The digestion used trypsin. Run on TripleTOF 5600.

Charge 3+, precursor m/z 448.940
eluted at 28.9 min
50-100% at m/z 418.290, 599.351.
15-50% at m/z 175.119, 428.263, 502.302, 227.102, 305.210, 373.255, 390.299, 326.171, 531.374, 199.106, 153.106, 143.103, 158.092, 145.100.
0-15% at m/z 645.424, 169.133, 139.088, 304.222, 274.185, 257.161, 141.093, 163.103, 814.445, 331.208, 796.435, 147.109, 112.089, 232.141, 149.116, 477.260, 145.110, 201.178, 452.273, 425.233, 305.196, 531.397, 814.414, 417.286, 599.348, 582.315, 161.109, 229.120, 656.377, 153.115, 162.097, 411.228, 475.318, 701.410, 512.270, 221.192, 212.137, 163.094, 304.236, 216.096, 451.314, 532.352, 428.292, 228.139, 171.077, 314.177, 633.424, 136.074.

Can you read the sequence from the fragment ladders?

The neutral mass is 1343.798 Da for the 3+ precursor at m/z 448.940.

Here is the y series, read from the C-terminus and starting from water plus a proton (19.018):
y1 175.119: +156.101 = R
y2 274.185: +99.066 = V
y3 373.255: +99.070 = V
y4 502.302: +129.047 = E
y5 599.351: +97.049 = P
y7 814.445: +215.094 = a gap that fits N + T, or Q + S (order open)
Last y -> MH+ (whole peptide): 530.36 = a mass that would fit L/I + L/I, after taking off the terminal +304.21

b ladder, starting at 1.007 for a proton, read from the N-terminus:
b1 418.290: +417.283 = L/I with the terminal +304.21
b2 531.374: +113.084 = L/I
b3 645.424: +114.050 = N

Joining the ladders at b 645.424 and y 599.351: 101.04 = T

So the match is (itraq8)-IINTPEVVR, and its mass works out to 1343.808 Da. The mass differences alone cannot distinguish L from I.

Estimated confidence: 0.99
Marked peaks:
| m/z | ion |
|---|---|
| 158.092 | y1-NH3 |
| 175.119 | y1 |
| 199.106 | int. TP |
| 216.096 | int. NT |
| 227.102 | int. PE |
| 229.120 | int. EV |
| 257.161 | y2-NH3 |
| 274.185 | y2 |
| 305.210 | cleaved tag |
| 326.171 | int. PEV |
| 373.255 | y3 |
| 390.299 | a1 |
| 418.290 | b1 |
| 502.302 | y4 |
| 531.374 | b2 |
| 582.315 | y5-NH3 |
| 599.351 | y5 |
| 645.424 | b3 |
| 796.435 | y7-H2O |
| 814.445 | y7 |